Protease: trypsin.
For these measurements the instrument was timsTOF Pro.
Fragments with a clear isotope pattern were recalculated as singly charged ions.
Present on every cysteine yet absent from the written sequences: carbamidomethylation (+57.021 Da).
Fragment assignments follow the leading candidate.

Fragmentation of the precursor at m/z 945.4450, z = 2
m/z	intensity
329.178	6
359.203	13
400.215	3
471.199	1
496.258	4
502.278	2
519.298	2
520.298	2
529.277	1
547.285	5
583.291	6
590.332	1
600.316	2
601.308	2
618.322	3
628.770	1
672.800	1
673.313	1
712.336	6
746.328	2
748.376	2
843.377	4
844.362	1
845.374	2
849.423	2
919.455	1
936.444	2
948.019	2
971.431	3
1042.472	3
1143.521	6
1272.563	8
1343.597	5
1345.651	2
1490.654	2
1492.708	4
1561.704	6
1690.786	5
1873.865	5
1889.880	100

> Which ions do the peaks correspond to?
359.20 -> y3, 496.26 -> y4, 583.29 -> y5, 712.34 -> y6, 843.38 -> y7, 971.43 -> y8, 1042.47 -> y9, 1143.52 -> y10, 1272.56 -> y11, 1343.60 -> y12, 1490.65 -> y13, 1561.70 -> y14, 845.37 -> y15++, 329.18 -> b3, 400.22 -> b4, 547.29 -> b5, 618.32 -> b6, 919.46 -> b9, 529.28 -> b5-H2O, 600.32 -> b6-H2O, 936.44 -> prec-H2O++, 1889.88 -> prec

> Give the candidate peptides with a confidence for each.
  SLQAFAETAQMESHPSR	0.99

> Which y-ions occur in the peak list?
y3, y4, y5, y6, y7, y8, y9, y10, y11, y12, y13, y14 and y15.